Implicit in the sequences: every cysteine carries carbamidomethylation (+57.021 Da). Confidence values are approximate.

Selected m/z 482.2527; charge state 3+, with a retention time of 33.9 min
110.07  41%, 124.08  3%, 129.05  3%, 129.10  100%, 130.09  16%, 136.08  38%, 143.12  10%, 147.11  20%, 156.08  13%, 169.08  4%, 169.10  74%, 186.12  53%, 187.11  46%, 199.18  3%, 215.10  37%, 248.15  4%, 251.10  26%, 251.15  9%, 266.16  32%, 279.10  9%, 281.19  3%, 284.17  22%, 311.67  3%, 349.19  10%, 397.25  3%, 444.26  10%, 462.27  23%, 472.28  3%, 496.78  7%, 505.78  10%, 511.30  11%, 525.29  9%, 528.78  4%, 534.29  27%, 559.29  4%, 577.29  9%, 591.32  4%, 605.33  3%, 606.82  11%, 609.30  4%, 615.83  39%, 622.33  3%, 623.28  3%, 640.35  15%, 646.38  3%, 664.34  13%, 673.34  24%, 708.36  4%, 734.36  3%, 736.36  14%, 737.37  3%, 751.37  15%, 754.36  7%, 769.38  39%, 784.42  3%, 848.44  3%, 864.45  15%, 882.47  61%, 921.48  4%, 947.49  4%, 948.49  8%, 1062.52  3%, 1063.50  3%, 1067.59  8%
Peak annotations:
ion	m/z
y1	147.11
y2	284.17
y3	397.25
y4	511.30
y5	640.35
y6	769.38
y7	882.47
y8++	505.78
y9	1067.59
y9++	534.29
y10++	615.83
y11++	673.34
b2	215.10
y1-H2O	129.10
y1-NH3	130.09
y2-H2O	266.16
y5-H2O	622.33
y5-H2O++	311.67
y6-H2O	751.37
y7-H2O	864.45
y8-H2O++	496.78
y9-H2O++	525.29
y10-H2O++	606.82
y11-H2O++	664.34
a2	187.11
internal GK	186.12
internal DY-CO	251.10
internal LH	251.15
internal DY	279.10
internal YGK	349.19
internal YGKL	462.27
immonium H	110.07
immonium Y	136.08
Assignment: VDYGKLEENLHK
Match probability: 0.99
Formula: C64H101N17O21
Calculated mass: 1443.7358 Da
Precursor mass error: +0.3 ppm
Matched intensity: 78%
Bonds covered: 11 of 11
Residues whose order the peaks leave open: none

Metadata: The sample was sourced from Homo sapiens. Fragmented using HCD.